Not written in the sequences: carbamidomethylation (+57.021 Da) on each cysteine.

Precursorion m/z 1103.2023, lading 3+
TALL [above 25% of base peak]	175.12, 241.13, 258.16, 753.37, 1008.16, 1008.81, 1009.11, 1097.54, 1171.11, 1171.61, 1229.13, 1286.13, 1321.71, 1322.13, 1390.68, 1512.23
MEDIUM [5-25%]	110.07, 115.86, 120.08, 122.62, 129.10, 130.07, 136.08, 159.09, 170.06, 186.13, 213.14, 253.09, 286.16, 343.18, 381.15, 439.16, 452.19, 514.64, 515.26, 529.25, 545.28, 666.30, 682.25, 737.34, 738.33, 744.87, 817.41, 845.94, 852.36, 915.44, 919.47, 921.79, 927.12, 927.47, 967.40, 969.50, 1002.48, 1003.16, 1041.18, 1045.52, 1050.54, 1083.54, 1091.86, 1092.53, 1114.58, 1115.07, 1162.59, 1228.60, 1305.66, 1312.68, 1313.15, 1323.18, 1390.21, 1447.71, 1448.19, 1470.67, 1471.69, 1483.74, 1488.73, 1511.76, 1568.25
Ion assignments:
110.07 imm. H
120.08 imm. F
136.08 imm. Y
159.09 imm. W
175.12 y1
253.09 internal DH
258.16 a2
286.16 b2
343.18 b3
439.16 internal DHAD
515.26 y4
529.25 b5
545.28 y9++
666.30 b6
737.34 b7
744.87 y13-NH3++
753.37 y13++
817.41 y14++
845.94 y15++
852.36 b8
919.47 y16++
967.40 b9
1008.16 y27+++
1041.18 y28+++
1050.54 y18++
1097.54 prec-NH3+++
1114.58 y19++
1162.59 y20-NH3++
1171.11 y20++
1171.61 y20++ M+1
1228.60 y21++
1286.13 y22++
1313.15 y23-NH3++
1390.21 y24++
1390.68 y12-H2O
1447.71 y25++
1470.67 b13
1488.73 y13-NH3
Suggested sequence: WVGADHADDIQYVFGKPFATPTGYRPQDR
Est. probability: 0.99
Mods: none
Calculated monoisotopic mass: 3306.5847 Da
Intensity explained: 55%
Source protein: Bile salt-activated lipase (CEL, P19835)
Position in protein: 450-478
Observed mass: 3306.585 Da

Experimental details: Species sampled: Homo sapiens. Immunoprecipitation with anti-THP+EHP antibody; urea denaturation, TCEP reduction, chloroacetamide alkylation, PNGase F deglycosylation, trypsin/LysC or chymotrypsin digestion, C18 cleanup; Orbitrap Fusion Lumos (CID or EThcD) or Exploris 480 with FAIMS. Sample details: material: urine; method: Orbitrap Exploris 480, FAIMS 3 compensation voltages, 180 min gradient. The digesting enzyme was trypsin. Fragmentation = HCD.